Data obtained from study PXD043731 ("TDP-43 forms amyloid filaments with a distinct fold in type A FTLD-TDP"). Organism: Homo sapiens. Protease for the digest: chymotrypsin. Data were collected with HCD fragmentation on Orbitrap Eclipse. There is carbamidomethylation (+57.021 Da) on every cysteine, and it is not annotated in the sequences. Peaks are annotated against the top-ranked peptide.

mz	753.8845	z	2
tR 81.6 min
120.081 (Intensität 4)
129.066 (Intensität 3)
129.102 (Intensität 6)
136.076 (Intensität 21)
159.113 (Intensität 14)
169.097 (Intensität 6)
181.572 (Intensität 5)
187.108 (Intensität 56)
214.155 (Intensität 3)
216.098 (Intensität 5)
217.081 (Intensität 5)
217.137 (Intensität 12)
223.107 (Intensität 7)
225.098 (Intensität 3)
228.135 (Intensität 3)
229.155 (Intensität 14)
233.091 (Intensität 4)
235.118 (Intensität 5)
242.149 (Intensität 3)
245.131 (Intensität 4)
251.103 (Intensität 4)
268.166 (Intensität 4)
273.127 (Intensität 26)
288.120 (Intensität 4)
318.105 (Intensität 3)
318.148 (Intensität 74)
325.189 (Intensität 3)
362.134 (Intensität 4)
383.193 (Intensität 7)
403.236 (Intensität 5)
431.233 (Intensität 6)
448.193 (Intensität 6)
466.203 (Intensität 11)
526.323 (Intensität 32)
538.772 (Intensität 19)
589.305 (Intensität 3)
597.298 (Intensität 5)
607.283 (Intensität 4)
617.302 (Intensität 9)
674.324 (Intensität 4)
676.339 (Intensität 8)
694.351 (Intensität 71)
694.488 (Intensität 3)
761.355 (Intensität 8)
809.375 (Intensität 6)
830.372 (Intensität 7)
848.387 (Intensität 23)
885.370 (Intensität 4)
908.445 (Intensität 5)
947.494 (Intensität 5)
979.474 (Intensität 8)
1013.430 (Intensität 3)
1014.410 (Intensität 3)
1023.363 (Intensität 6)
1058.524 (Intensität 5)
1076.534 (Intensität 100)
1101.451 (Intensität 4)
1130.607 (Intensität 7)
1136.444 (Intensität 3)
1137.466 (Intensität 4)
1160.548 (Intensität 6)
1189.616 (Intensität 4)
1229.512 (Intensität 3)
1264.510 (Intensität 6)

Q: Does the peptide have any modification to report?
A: None.

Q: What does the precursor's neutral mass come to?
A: A neutral mass of 1505.754 Da follows from (m/z − 1.00728) × 2.

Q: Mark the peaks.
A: 159.113 is a(2) | 169.097 is b(2)-H2O | 187.108 is b(2) | 217.137 is MI-CO internal | 229.155 is y(2) | 235.118 is PH internal | 245.131 is MI internal | 268.166 is PAV internal | 318.148 is b(3) | 383.193 is PAVD internal | 403.236 is a(4) | 431.233 is b(4) | 466.203 is PHGSS internal | 538.772 is y(11)^2 | 597.298 is y(6) | 617.302 is PAVDPH internal | 676.339 is y(7)-H2O | 694.351 is y(7) | 809.375 is y(8) | 908.445 is y(9) | 979.474 is y(10) | 1058.524 is y(11)-H2O | 1076.534 is y(11) | 1189.616 is y(12)

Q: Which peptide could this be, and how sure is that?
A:
  SVMIPAVDPHGSSPL (confidence 99%)